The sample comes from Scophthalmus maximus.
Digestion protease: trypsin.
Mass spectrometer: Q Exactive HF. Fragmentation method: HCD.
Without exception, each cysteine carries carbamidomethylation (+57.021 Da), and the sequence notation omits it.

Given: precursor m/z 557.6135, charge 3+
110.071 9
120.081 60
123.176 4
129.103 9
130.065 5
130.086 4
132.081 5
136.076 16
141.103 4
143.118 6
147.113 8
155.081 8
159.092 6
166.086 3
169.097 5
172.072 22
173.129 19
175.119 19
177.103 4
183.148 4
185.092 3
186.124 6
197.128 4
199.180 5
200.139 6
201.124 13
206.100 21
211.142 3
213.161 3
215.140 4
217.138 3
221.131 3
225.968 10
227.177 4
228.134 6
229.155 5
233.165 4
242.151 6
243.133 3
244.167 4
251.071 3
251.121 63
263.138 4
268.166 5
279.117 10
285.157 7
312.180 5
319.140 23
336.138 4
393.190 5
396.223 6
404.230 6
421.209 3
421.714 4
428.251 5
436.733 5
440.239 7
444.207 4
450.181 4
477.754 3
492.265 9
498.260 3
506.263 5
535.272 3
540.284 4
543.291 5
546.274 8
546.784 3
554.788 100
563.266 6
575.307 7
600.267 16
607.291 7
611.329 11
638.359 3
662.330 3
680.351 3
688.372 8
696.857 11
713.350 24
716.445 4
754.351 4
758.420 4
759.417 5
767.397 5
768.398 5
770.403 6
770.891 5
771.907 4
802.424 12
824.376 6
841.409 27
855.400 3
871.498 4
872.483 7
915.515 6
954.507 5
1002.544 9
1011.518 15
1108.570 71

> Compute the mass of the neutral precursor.
Taking the proton mass 1.00728 off the m/z and then multiplying by 3 gives 1669.819 Da.

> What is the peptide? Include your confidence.
1. MFGNLPGIQLCQHR (prob. 0.99)

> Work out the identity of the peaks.
110.07 (imm H) | 120.08 (imm F) | 155.08 (int. PG) | 172.07 (int. GN) | 175.12 (y1) | 183.15 (int. LP-CO) | 200.14 (int. NL-CO) | 211.14 (int. LP) | 228.13 (int. NL) | 242.15 (int. IQ) | 251.12 (a2) | 268.17 (int. LPG) | 279.12 (b2) | 285.16 (int. GNL) | 312.18 (y2) | 319.14 (int. FGN) | 336.14 (b3) | 396.22 (int. PGIQ) | 421.21 (y6 2+) | 440.24 (y3) | 450.18 (b4) | 477.75 (y7 2+) | 506.26 (y8 2+) | 535.27 (a5) | 546.27 (y9-NH3 2+) | 554.79 (y9 2+) | 563.27 (b5) | 600.27 (y4) | 611.33 (y10 2+) | 696.86 (y12 2+) | 713.35 (y5) | 770.40 (y13 2+) | 824.38 (y6-NH3) | 841.41 (y6) | 954.51 (y7) | 1011.52 (y8) | 1108.57 (y9)

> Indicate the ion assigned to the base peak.
The m/z 554.788 peak is y9 2+, meaning the last 9 residues (PGIQLCQHR), charge 2+.